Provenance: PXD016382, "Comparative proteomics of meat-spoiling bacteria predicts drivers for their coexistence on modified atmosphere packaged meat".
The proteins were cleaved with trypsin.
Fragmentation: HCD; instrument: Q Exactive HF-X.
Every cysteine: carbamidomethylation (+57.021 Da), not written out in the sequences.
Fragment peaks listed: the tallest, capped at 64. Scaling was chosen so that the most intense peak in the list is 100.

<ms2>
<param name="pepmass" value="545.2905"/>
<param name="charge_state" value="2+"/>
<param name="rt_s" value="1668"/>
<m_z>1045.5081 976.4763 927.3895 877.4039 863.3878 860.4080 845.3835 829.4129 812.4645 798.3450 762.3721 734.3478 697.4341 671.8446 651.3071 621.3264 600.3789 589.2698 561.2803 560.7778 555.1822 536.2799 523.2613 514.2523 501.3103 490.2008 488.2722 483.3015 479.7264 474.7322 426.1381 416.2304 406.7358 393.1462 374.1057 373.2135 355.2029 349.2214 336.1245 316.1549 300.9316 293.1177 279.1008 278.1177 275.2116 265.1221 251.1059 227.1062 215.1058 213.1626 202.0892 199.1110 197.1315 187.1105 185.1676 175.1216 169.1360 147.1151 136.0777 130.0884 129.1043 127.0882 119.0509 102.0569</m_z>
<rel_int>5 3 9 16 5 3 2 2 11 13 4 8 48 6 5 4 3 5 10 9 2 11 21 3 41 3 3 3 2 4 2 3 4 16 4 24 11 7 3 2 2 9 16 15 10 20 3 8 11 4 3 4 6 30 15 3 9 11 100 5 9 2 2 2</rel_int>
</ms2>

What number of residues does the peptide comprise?
Residues: 10.

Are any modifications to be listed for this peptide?
No modification to report.

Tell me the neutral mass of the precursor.
It comes to 1088.566 Da, via (m/z − 1.00728) × 2.

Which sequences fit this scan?
* GGYDPVPEKK | confident, 99%

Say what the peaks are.
  102.0569 immonium E
  129.1043 y1-H2O+
  130.0884 y1-NH3+
  136.0777 immonium Y
  147.1151 y1+
  169.1360 PV-CO internal
  197.1315 PV internal
  199.1110 PE-CO internal
  227.1062 PE internal
  251.1059 YD-CO internal
  275.2116 y2+
  278.1177 b3+
  279.1008 YD internal
  336.1245 GYD internal
  349.2214 y6++
  355.2029 PEK internal
  393.1462 b4+
  406.7358 y7++
  483.3015 y4-H2O+
  488.2722 y8++
  490.2008 b5+
  501.3103 y4+
  536.2799 p-H2O++
  589.2698 b6+
  600.3789 y5+
  697.4341 y6+
  812.4645 y7+
Likely also present: YEM(ox)DYPEK (2+), giving b2+ 293.1177, y3+ 373.2135, b4+ 555.1822, y5+ 651.3071, y6+ 798.3450, y7+ 927.3895